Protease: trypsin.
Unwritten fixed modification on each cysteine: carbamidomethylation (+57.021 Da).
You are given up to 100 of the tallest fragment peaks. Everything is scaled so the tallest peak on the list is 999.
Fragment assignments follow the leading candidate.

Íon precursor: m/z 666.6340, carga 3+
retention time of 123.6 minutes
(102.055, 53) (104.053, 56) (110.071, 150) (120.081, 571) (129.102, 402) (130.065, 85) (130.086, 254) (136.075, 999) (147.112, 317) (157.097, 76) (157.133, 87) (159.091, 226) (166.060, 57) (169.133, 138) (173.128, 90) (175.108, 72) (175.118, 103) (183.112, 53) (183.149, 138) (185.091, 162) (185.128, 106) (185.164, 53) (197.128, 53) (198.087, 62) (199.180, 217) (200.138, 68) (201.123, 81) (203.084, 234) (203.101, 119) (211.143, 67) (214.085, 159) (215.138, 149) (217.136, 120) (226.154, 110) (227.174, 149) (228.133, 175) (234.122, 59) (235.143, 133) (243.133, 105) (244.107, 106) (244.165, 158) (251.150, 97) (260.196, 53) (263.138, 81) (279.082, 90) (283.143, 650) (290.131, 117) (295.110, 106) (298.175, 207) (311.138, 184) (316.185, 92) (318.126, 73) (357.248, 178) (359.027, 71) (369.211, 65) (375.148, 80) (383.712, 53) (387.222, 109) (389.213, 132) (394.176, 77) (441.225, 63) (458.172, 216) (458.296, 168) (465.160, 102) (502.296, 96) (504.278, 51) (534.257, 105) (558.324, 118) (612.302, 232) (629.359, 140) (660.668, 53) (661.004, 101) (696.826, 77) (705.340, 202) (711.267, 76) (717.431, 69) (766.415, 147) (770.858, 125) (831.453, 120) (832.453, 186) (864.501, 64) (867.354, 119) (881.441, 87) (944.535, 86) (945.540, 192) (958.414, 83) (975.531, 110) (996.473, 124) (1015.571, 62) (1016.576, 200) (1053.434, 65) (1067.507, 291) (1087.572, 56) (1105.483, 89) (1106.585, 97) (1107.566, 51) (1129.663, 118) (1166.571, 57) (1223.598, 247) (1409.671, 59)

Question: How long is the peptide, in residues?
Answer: It has 17 residues.

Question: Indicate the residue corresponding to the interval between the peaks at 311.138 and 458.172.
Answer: Difference 147.034, in line with methionine (M) with oxidation (residue mass 147.035).

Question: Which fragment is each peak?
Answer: 104.053: imm(M) | 110.071: imm(H) | 120.081: imm(F) | 129.102: y1-H2O | 130.086: y1-NH3 | 136.075: imm(Y) | 147.112: y1 | 157.097: internal-GV | 159.091: imm(W) | 183.149: internal-PI-CO | 211.143: internal-PI | 228.133: internal-GVA | 244.107: internal-WG | 260.196: y2 | 279.082: internal-M[Oxidation]M | 283.143: a2 | 290.131: internal-MW-CO | 295.110: internal-FM[Oxidation] | 311.138: b2 | 318.126: internal-MW | 357.248: y3 | 375.148: internal-MWG | 383.712: y7++ | 394.176: b3-CH4SO | 441.225: y8++ | 458.172: b3 | 465.160: internal-M[Oxidation]MW | 534.257: y10++ | 558.324: y5 | 612.302: y12++ | 629.359: y6 | 696.826: y13-NH3++ | 705.340: y13++ | 766.415: y7 | 770.858: y14++ | 881.441: y8 | 996.473: y9 | 1067.507: y10 | 1166.571: y11 | 1223.598: y12 | 1409.671: y13

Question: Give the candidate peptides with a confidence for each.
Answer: {"YFM[Oxidation]MWGVADDHASNPIK": "98%"}
Looks chimeric with: TTLAIDTIINQK, charge 2, m/z 665.88; its peaks: 203.101: b2 | 316.185: b3 | 387.222: b4 | 389.213: y3 | 502.296: y4 | 831.453: y7 | 944.535: y8 | 1015.571: y9